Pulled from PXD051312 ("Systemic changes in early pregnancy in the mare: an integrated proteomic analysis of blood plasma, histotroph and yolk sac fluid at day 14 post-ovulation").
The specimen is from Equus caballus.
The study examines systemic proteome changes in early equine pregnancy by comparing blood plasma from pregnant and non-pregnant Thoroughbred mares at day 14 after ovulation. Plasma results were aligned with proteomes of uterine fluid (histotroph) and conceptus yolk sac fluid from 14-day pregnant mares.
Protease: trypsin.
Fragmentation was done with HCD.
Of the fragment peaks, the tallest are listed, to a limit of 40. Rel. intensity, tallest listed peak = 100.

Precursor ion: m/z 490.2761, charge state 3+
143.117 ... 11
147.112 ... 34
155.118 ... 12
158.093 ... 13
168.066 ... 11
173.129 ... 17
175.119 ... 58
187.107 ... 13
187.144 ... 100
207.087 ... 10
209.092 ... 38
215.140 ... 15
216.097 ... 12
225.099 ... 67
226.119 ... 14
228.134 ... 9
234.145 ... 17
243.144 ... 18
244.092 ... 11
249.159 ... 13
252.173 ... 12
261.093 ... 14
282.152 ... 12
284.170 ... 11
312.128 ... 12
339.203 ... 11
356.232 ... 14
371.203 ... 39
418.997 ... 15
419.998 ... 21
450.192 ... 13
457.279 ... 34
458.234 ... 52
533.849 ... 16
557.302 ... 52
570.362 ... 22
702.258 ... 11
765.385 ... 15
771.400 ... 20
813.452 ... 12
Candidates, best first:
1. NKITLQDVVSHSK (prob. 0.99)
Mods: none | Formula: C63H109N19O21 | Calculated monoisotopic mass: 1467.8045 Da | Mass error: +1.3 ppm | Bonds covered: 11 of 12 | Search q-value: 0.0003 | Protein match: Ras GTPase-activating-like protein IQGAP1 (IQGAP1, A0A3Q2HXB2) | Location: 1115-1127 | Taxon: Equus caballus | Neutral mass: 1467.806 Da | Residues whose order the peaks leave open: N1-K2
Peaks accounted for: 147.112: y1, 234.145: y2, 371.203: y3, 458.234: y4, 557.302: y5, 771.400: y7, 243.144: b2, 356.232: b3, 457.279: b4, 570.362: b5, 813.452: b7, 226.119: b2-NH3, 339.203: b3-NH3, 312.128: int(SHS)